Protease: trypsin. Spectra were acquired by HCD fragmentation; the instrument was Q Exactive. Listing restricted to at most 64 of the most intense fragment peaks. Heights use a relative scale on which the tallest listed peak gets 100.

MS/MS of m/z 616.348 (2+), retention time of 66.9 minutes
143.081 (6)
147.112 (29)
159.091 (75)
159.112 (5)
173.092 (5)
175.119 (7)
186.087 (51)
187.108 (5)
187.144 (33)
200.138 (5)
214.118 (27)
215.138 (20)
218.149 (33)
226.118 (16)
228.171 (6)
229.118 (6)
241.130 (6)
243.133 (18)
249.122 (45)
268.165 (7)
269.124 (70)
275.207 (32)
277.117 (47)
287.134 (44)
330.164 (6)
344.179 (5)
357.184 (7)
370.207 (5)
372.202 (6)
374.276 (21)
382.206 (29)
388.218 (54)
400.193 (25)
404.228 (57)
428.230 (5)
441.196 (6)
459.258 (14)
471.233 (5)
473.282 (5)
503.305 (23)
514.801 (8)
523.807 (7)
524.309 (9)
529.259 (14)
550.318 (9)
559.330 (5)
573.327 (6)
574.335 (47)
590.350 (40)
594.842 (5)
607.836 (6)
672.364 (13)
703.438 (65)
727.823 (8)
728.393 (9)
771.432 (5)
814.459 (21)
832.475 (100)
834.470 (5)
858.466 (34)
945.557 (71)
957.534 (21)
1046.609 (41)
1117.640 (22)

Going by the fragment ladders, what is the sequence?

Precursor at m/z 616.348 and 2+, hence neutral mass 1230.681 Da.

For the y series, read from the C-terminus and start from water plus a proton (19.018):
y1 147.112: +128.094 = K
y2 275.207: +128.095 = K
y3 374.276: +99.069 = V
y5 590.350: +216.074 = a gap, perhaps C + L/I, or D + T, or E + S
y6 703.438: +113.088 = L/I
y7 832.475: +129.037 = E
y8 945.557: +113.082 = L/I
y9 1046.609: +101.052 = T
y10 1117.640: +71.031 = A
Last y ion to whole peptide (MH+): 114.05 = maybe N, or G + G

b series, read from the N-terminus, starting from a proton (1.007):
b2 186.087: +185.080 = a gap, perhaps A + N, or G + Q
b3 287.134: +101.047 = T
b5 529.259: +242.125 = a gap, perhaps E + L/I, or K + N

These singly charged ions give only part of the sequence: [114.05]ATLEL[216.074]VKK. L stands for leucine or isoleucine, which have the same mass.

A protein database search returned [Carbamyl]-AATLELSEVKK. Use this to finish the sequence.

114.05 Da is [Carbamyl]-A, whose residues add up to 114.043.
216.074 Da is SE, whose residues add up to 216.075.
Total: 1230.682 Da calculated, 1230.681 Da from the precursor.

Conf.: very likely
Marked peaks: y1 = 147.11, y2 = 275.21, y3 = 374.28, y5 = 590.35, y6 = 703.44, y7 = 832.48, y8 = 945.56, y8²⁺ = 473.28, y9 = 1046.61, y9²⁺ = 523.81, y10 = 1117.64, y10²⁺ = 559.33, b2 = 186.09, b3 = 287.13, b5 = 529.26, y5-NH3 = 573.33, y7-H2O = 814.46, y9-H2O²⁺ = 514.80, y10-H2O²⁺ = 550.32, b3-H2O = 269.12, b4-H2O = 382.21, prec-NH3²⁺ = 607.84, internal AT = 173.09, internal TL-CO = 187.14, internal TL = 215.14, internal VK = 228.17, internal EV = 229.12, internal LE = 243.13, internal ELS = 330.16, internal TLE = 344.18